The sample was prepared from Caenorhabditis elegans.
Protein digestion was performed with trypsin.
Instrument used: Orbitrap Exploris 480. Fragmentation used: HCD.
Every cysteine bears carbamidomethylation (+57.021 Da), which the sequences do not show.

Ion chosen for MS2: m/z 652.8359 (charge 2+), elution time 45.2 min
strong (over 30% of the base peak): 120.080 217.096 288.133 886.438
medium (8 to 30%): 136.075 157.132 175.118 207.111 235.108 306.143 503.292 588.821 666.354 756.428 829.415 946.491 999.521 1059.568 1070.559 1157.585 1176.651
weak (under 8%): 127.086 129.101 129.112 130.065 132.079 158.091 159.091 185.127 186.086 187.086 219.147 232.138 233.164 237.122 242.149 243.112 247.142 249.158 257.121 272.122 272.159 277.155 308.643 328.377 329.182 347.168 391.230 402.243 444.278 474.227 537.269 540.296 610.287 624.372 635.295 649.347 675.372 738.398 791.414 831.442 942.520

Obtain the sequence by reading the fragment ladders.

For the precursor at m/z 652.8359 in charge state 2+, the neutral mass is 1303.657 Da.

y series | from C-terminus | start H2O + H+ (19.018):
y1 175.118: +156.100 = R
y2 232.138: +57.020 = G
y4 402.243: +170.105 = maybe A + V, or G + L/I; order not shown
y5 503.292: +101.049 = T
y6 666.354: +163.062 = Y
y7 829.415: +163.061 = Y
y8 886.438: +57.023 = G
y9 999.521: +113.083 = L/I
y10 1070.559: +71.038 = A
y11 1157.585: +87.026 = S
Last y ion to whole peptide (MH+): 147.08 = F

b series, read from the N-terminus, beginning at a proton (1.007):
b2 235.108: +234.101 = maybe A + Y, or F + S, or H + P; order not shown
b3 306.143: +71.035 = A

That gives FSALGYYT[gap 170.105]GR; these steps do not settle the rest. Any L could be I.

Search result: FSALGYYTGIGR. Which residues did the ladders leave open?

170.105 = GI (calculated 170.106)
Total: 1303.656 Da calculated, 1303.657 Da from the precursor.

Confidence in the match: 99%
Labelled peaks:
120.080 → imm F
129.112 → imm R
136.075 → imm Y
157.132 → internal AL-CO
158.091 → y1-NH3+
175.118 → y1+
185.127 → internal AL
207.111 → a2+
217.096 → b2-H2O+
232.138 → y2+
235.108 → b2+
242.149 → internal ALG
272.159 → internal SAL
288.133 → b3-H2O+
306.143 → b3+
329.182 → internal SALG
402.243 → y4+
503.292 → y5+
666.354 → y6+
829.415 → y7+
886.438 → y8+
999.521 → y9+
1070.559 → y10+
1157.585 → y11+